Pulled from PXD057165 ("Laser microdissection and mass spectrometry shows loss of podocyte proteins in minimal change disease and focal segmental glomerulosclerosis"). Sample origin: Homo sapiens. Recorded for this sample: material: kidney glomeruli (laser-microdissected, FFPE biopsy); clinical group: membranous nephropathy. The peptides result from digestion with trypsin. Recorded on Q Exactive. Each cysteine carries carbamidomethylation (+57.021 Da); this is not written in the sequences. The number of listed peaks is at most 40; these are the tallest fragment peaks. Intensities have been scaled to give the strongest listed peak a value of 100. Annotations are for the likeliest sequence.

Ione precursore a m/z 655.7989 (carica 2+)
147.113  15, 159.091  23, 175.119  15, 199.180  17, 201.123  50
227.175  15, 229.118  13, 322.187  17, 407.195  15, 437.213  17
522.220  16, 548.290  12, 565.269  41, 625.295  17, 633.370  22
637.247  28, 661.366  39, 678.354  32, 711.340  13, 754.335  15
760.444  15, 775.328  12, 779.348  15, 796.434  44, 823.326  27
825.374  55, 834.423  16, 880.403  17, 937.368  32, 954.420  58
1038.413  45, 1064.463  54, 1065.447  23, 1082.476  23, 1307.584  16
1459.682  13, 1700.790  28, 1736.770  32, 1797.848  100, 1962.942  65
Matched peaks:
* 147.113 = y1
* 159.091 = imm W
* 201.123 = a2
* 229.118 = b2
* 625.295 = y4
* 754.335 = y5
* 825.374 = y6
* 954.420 = y7
* 1064.463 = y8-H2O
* 1065.447 = y8-NH3
* 1082.476 = y8
Best candidate: N[Deamidated]LQEAEEWYK
Posterior probability: 0.95
Molecular formula: C59H83N13O21; Monoisotopic mass: 1309.5826 Da; Precursor mass error: +0.5 ppm; Share of listed intensity explained: 31%; Cleavages seen: 6 of 9; Observed mass: 1309.583 Da; Order not fixed by the main ion series: N1-L2, E7-Y9